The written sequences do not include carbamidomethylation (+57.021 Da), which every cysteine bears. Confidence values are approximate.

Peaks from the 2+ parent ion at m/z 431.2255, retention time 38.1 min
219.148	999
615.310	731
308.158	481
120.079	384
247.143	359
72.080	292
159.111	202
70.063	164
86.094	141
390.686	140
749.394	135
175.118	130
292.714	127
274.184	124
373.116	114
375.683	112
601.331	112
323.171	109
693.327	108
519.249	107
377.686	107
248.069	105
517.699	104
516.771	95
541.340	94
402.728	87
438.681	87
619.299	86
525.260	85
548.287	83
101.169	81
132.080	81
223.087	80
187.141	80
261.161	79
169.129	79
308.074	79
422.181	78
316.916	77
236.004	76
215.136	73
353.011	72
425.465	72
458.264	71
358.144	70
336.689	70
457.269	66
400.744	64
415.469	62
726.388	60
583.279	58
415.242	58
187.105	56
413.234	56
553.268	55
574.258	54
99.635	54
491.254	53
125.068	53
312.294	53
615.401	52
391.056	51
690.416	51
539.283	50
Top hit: FVPDDLR
Conf.: 0.60
Neutral mass: 860.436 Da
Ion assignments: 175.118: y1+ +R | 615.310: y5+ | 308.158: y5++ | 247.143: b2+ +FV | 574.258: b5+ +PDD | 219.148: a2+ | 70.063: Imm-P | 72.080: Imm-V | 86.094: Imm-L/I | 120.079: Imm-F

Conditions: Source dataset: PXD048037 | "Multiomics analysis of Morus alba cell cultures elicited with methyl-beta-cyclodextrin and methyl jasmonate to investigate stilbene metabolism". Species: Morus alba. Experimental condition: material: suspension culture cells; extract: total protein, phenol extraction, tryptic digest. Protease for the digest: trypsin. The spectra come from 6550 iFunnel Q-TOF LC/MS, and fragmentation was by CID.